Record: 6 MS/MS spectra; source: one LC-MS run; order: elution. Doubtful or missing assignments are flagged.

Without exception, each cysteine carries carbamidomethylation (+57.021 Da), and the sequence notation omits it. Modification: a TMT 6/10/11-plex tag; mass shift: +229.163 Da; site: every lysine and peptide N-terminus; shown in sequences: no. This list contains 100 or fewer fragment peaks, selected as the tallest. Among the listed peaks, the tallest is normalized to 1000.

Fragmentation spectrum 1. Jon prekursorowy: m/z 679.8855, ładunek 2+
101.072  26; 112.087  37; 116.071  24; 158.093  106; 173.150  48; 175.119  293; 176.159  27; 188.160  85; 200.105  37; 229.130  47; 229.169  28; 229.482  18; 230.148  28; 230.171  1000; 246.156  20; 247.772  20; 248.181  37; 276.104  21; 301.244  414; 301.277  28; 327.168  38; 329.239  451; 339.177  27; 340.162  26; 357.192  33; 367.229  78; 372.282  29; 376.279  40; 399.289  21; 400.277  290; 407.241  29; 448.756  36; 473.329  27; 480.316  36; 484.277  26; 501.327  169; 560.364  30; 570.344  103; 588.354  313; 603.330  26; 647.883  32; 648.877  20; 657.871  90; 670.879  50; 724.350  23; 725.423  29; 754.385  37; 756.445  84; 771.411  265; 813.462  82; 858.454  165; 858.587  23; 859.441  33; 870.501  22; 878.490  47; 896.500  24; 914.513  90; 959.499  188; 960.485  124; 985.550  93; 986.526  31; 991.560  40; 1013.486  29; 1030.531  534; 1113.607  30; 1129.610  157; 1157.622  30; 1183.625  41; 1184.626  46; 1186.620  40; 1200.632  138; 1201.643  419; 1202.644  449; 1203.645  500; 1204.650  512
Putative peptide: VATSPAGTAQAR
Confidence: 0.99
Annotation: 175.119 is y1, 246.156 is y2, 603.330 is y6, 771.411 is y8, 858.454 is y9, 959.499 is y10, 1030.531 is y11, 329.239 is b1, 400.277 is b2, 501.327 is b3, 588.354 is b4, 756.445 is b6, 813.462 is b7, 914.513 is b8, 985.550 is b9, 1113.607 is b10, 1184.626 is b11, 158.093 is y1-NH3, 229.130 is y2-NH3, 357.192 is y3-NH3, 754.385 is y8-NH3, 1013.486 is y11-NH3, 570.344 is b4-H2O, 896.500 is b8-H2O, 301.244 is a1, 372.282 is a2, 473.329 is a3, 560.364 is a4, 670.879 is prec-H2O++, 200.105 is int AQ, 327.168 is int PAGT, 101.072 is imm. Q, 112.087 is imm. R-NH3, 230.171 is tag ion

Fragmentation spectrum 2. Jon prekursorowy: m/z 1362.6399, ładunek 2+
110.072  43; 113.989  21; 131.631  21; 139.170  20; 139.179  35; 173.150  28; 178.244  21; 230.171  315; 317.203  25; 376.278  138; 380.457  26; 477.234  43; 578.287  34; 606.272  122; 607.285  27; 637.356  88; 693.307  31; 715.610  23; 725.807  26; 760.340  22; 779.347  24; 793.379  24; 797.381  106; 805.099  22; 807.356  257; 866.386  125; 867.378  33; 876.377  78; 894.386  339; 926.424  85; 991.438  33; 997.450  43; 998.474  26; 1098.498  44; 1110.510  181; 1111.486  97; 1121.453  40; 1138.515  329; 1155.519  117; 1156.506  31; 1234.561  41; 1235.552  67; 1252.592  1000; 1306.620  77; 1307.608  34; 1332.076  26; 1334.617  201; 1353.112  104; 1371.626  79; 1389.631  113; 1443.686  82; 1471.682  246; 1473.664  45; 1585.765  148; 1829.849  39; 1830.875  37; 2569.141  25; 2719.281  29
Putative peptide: SCESNSPFPVHPGTAECCTK at M+1
Confidence: 0.99
Annotation: 376.278 is y1, 637.356 is y3, 797.381 is y4, 926.424 is y5, 997.450 is y6, 1098.498 is y7, 1155.519 is y8, 1252.592 is y9, 1389.631 is y10, 1585.765 is y12, 793.379 is y12++, 317.203 is b1, 477.234 is b2, 606.272 is b3, 693.307 is b4, 807.356 is b5, 894.386 is b6, 991.438 is b7, 1138.515 is b8, 1235.552 is b9, 1334.617 is b10, 1471.682 is b11, 1234.561 is y9-H2O, 1371.626 is y10-H2O, 876.377 is b6-H2O, 578.287 is a3, 866.386 is a6, 1110.510 is a8, 1306.620 is a10, 1443.686 is a11, 1353.112 is prec-H2O++, 110.072 is imm. H, 230.171 is tag ion

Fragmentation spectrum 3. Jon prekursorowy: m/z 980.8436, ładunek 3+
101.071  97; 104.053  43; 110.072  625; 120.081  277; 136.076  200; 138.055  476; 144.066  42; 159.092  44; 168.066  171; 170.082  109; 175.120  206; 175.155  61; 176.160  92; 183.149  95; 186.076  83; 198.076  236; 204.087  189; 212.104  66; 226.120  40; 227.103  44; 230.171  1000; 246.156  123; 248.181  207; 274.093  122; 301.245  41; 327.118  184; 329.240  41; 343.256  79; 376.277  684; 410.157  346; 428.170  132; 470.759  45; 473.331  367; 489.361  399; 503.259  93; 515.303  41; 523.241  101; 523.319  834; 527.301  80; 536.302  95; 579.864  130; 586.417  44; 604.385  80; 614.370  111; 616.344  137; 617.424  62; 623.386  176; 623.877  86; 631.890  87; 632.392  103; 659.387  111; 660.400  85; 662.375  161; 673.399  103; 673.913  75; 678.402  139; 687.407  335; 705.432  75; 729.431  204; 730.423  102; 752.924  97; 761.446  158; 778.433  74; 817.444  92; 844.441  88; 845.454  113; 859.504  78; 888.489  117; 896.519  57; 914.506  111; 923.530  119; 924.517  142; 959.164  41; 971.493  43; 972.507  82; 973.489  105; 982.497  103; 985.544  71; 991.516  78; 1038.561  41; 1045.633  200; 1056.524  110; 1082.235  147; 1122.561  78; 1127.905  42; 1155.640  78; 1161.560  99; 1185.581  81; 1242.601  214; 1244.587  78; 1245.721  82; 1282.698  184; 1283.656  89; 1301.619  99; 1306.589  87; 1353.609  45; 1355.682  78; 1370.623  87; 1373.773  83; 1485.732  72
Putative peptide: KLETDISQMQGEM(ox)EDILQEAR at M+2
Confidence: 0.98
Annotation: 175.120 is y1, 246.156 is y2, 503.259 is y4, 616.344 is y5, 729.431 is y6, 844.441 is y7, 973.489 is y8, 1306.589 is y11, 1045.633 is b5, 523.319 is b5++, 579.864 is b6++, 1245.721 is b7, 623.386 is b7++, 687.407 is b8++, 752.924 is b9++, 845.454 is b11++, 1185.581 is y10-CH4SO, 1242.601 is y11-CH4SO, 614.370 is b7-H2O++, 678.402 is b8-H2O++, 101.071 is imm. Q, 104.053 is imm. M, 230.171 is tag ion

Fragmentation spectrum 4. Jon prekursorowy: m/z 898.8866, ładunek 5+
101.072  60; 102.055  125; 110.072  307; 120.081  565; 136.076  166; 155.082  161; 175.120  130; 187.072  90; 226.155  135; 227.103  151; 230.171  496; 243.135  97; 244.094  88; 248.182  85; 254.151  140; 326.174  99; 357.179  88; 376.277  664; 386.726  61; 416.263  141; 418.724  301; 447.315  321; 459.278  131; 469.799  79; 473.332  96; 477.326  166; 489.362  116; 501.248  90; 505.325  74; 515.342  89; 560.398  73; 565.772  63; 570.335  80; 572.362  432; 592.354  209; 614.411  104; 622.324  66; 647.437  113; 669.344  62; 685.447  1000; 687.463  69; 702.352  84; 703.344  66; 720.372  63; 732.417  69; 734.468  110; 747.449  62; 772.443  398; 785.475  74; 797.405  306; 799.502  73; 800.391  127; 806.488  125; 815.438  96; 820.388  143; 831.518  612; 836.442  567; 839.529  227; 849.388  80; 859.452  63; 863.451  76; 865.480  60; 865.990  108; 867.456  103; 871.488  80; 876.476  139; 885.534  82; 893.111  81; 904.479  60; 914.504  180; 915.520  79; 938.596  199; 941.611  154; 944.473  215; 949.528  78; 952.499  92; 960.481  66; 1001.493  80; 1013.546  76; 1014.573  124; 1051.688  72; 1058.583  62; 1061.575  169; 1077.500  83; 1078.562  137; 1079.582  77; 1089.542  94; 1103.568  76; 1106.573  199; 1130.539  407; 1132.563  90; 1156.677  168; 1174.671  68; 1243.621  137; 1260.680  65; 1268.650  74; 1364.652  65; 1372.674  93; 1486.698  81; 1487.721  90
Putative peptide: ASAILPGVLGSETLSN(deam)EVFQESEEEKQPEVPSSLAK at M+2
Confidence: 0.60
Other candidates: ASAILPGVLGSETLSNEVFQESEEEKQPEVPSSLAK at M+3, probability 0.20; ASAILPGVLGSETLSNEVFQ(deam)ESEEEKQPEVPSSLAK at M+2, probability 0.05
Annotation under the best match: 376.277 is y1, 447.315 is y2, 560.398 is y3, 647.437 is y4, 734.468 is y5, 831.518 is y6, 416.263 is y6++, 1156.677 is y9, 1058.583 is y15++, 1260.680 is y18++, 1268.650 is y31+++, 459.278 is b3, 572.362 is b4, 685.447 is b5, 839.529 is b7, 938.596 is b8, 1051.688 is b9, 570.335 is y9-NH3++, 254.151 is int PGV, 326.174 is int PEV, 101.072 is imm. Q, 102.055 is imm. E, 120.081 is imm. F, 230.171 is tag ion

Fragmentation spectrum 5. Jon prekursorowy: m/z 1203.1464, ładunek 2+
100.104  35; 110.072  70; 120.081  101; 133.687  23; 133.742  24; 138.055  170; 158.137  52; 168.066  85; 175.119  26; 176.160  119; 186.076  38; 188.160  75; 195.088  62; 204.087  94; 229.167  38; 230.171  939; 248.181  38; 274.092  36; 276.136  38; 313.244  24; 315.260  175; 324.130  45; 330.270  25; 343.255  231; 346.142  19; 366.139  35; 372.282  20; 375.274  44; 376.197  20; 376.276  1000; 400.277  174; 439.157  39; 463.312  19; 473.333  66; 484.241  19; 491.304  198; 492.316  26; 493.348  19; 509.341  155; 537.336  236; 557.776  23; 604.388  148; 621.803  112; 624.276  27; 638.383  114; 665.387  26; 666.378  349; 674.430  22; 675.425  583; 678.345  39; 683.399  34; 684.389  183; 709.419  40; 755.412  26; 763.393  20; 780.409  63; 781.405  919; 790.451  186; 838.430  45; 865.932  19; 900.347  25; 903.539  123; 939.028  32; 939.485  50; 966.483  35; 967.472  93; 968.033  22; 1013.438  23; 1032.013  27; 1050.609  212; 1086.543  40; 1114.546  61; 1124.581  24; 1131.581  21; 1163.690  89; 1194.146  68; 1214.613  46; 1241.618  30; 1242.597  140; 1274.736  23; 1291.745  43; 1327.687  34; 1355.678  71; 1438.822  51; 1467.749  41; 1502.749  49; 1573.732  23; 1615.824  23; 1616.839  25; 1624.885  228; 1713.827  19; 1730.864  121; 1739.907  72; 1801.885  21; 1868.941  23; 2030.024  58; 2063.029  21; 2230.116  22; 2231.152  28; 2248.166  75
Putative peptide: IGHEN(deam)GEFQIFLDALDK
Confidence: 0.99
Annotation: 376.276 is y1, 491.304 is y2, 604.388 is y3, 675.425 is y4, 790.451 is y5, 903.539 is y6, 1050.609 is y7, 1163.690 is y8, 1291.745 is y9, 1438.822 is y10, 1624.885 is y12, 1739.907 is y13, 1868.941 is y14, 2063.029 is y16, 1032.013 is y16++, 343.255 is b1, 400.277 is b2, 537.336 is b3, 666.378 is b4, 781.405 is b5, 838.430 is b6, 967.472 is b7, 1114.546 is b8, 557.776 is b8++, 1242.597 is b9, 621.803 is b9++, 1355.678 is b10, 678.345 is b10++, 1502.749 is b11, 1615.824 is b12, 1730.864 is b13, 865.932 is b13++, 1801.885 is b14, 2030.024 is b16, 763.393 is b5-H2O, 1713.827 is b13-NH3, 315.260 is a1, 372.282 is a2, 509.341 is a3, 638.383 is a4, 1086.543 is a8, 1327.687 is a10, 1194.146 is prec-H2O++, 195.088 is int GH, 276.136 is int FQ, 324.130 is int GHE, 439.157 is int GHEN(deam), 110.072 is imm. H, 120.081 is imm. F, 230.171 is tag ion, 1616.839 is b12 iso1

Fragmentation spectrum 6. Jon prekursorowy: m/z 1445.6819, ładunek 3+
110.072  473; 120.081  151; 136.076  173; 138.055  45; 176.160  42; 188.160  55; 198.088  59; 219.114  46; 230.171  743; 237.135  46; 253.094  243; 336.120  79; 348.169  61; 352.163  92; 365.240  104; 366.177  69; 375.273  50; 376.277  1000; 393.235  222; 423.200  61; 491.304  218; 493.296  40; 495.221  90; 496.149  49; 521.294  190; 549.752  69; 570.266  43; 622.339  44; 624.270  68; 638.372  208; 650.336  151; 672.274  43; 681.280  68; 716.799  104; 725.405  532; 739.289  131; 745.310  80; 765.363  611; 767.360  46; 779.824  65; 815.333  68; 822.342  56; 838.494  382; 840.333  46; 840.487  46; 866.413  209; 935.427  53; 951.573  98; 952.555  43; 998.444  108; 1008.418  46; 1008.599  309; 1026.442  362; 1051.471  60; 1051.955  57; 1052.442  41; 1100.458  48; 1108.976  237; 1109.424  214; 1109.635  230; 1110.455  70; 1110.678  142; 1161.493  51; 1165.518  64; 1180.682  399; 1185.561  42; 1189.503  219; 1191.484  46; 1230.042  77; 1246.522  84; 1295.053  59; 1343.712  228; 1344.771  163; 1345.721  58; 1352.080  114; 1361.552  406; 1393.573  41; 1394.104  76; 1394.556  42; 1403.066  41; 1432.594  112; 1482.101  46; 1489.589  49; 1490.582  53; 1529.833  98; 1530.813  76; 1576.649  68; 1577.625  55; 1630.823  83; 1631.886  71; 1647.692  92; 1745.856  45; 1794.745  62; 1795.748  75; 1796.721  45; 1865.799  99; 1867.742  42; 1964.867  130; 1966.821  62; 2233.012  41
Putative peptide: YQEDTCYGDAGSAFAVHDLEEDTWYATGILSFDK at M+2
Confidence: 0.99
Annotation: 376.277 is y1, 491.304 is y2, 638.372 is y3, 725.405 is y4, 838.494 is y5, 951.573 is y6, 1008.599 is y7, 1109.635 is y8, 1180.682 is y9, 1529.833 is y11, 393.235 is b1, 521.294 is b2, 650.336 is b3, 765.363 is b4, 866.413 is b5, 1026.442 is b6, 1189.503 is b7, 1246.522 is b8, 1361.552 is b9, 1432.594 is b10, 1576.649 is b12, 1647.692 is b13, 1794.745 is b14, 1865.799 is b15, 1964.867 is b16, 1051.471 is b17++, 1108.976 is b18++, 1165.518 is b19++, 1230.042 is b20++, 1352.080 is b22++, 1100.458 is b18-NH3++, 365.240 is a1, 493.296 is a2, 622.339 is a3, 998.444 is a6, 219.114 is int AF, 237.135 is int VH, 253.094 is int HD, 336.120 is int YGD, 352.163 is int VHD, 366.177 is int HDL, 423.200 is int AVHD, 495.221 is int HDLE, 496.149 is int CYGD, 110.072 is imm. H, 120.081 is imm. F, 136.076 is imm. Y, 230.171 is tag ion, 1795.748 is b14 iso1

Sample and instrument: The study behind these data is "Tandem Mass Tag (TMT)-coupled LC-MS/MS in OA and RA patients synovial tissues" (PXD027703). Taxon: Homo sapiens. Sample conditions: run type: fraction series; material: synovial tissue; mixed groups: rheumatoid arthritis pools and osteoarthritis pools; extract: high pH reversed-phase peptide fraction. Digestion was done with trypsin. Mass spectrometer: Q Exactive. Fragmentation method: HCD.